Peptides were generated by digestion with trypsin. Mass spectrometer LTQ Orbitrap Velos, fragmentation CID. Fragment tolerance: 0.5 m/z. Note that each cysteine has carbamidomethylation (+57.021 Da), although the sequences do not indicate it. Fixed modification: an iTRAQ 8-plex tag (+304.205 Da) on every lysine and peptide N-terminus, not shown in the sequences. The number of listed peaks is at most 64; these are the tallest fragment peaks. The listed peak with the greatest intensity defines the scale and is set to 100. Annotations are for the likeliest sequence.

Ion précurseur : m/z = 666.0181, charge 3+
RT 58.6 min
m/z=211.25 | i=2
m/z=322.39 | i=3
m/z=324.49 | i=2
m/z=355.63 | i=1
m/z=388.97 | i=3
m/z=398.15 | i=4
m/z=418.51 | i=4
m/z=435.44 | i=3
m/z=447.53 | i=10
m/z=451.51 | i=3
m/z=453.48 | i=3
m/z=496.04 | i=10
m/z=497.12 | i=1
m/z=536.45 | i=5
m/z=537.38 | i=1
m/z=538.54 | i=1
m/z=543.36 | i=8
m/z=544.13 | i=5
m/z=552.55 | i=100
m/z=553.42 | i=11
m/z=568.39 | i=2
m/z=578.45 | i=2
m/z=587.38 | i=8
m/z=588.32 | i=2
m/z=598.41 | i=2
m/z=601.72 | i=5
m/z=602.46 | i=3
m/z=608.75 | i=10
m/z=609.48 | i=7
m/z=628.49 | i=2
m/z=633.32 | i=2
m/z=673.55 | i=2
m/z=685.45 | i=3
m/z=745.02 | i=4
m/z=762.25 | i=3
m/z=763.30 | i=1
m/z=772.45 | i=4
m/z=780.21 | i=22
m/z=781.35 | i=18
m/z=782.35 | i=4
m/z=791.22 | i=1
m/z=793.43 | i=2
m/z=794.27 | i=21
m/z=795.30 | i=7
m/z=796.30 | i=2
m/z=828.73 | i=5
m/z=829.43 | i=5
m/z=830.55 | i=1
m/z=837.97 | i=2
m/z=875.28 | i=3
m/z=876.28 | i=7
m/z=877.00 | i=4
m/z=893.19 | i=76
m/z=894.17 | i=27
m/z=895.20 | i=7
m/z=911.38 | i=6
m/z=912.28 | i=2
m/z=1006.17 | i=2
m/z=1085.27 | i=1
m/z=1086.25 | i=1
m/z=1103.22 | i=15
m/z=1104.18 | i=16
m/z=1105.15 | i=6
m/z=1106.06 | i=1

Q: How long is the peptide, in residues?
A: Residue count: 14.

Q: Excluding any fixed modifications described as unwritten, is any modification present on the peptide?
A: Yes, oxidation on M13.

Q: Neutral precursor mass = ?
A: Neutral mass: 1995.032 Da; formula: (m/z − 1.00728) × 3.

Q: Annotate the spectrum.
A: y_7 2+ = 447.53; y_9 2+ or b_7 2+ = 552.55; y_10 2+ = 601.72; b_8 2+ = 608.75; y_6 = 780.21; b_4 = 794.27; b_4 M+1 = 795.30; b_12-H2O 2+ = 828.73; b_12 2+ = 837.97; y_7 or b_5 = 893.19; b_13 2+ = 911.38; y_9 or b_7 = 1103.22

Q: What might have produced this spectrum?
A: LCSEVPILEDTLM[Oxidation]R (prob. 0.99)

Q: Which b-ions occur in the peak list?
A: b4, b8, b12 and b13.

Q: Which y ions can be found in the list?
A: y6, y7 and y10.

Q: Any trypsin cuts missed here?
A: Zero missed sites.

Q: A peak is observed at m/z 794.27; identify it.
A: The peak at m/z 794.27 is b_4: the first 4 residues (LCSE), charge 1+.